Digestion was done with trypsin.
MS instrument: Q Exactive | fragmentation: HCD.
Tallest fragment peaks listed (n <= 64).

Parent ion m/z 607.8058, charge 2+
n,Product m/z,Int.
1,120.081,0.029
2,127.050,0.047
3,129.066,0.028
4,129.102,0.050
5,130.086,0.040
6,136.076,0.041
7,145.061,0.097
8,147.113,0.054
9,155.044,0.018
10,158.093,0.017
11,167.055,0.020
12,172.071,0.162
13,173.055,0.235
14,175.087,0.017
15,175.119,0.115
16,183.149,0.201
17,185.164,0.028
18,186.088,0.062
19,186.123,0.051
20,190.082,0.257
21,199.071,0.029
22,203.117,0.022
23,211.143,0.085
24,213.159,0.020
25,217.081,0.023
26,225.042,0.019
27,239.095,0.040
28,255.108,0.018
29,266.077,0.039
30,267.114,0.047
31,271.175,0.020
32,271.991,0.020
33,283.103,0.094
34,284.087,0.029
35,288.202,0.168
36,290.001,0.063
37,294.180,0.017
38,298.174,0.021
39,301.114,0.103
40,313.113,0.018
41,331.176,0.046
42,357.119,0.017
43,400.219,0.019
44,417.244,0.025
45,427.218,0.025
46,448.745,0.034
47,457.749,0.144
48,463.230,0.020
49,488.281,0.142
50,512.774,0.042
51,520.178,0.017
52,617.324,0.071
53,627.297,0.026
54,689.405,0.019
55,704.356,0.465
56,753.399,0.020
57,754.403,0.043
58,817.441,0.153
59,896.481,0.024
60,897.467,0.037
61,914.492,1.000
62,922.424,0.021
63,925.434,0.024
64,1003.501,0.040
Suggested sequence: DGQPLSEAEIR
Est. probability: 99%
PTMs: none; Formula: C50H83N15O20; Calculated monoisotopic mass: 1213.5939 Da; Precursor mass error: +2.6 ppm; Explained intensity: 71%; Bonds covered: 9 of 10; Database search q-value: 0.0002; Observed mass: 1213.597 Da; Residues whose order the peaks leave open: D1-G2
Identified fragments: 175.119 -> y1; 288.202 -> y2; 417.244 -> y3; 488.281 -> y4; 617.324 -> y5; 704.356 -> y6; 817.441 -> y7; 914.492 -> y8; 457.749 -> y8^2; 173.055 -> b2; 301.114 -> b3; 158.093 -> y1-NH3; 271.175 -> y2-NH3; 400.219 -> y3-NH3; 896.481 -> y8-H2O; 897.467 -> y8-NH3; 448.745 -> y8-H2O^2; 512.774 -> y9-H2O^2; 155.044 -> b2-H2O; 283.103 -> b3-H2O; 284.087 -> b3-NH3; 145.061 -> a2; 183.149 -> int(PL-CO); 186.088 -> int(GQ); 199.071 -> int(SE-H2O); 211.143 -> int(PL); 217.081 -> int(SE); 298.174 -> int(PLS); 427.218 -> int(PLSE); 627.297 -> int(PLSEAE)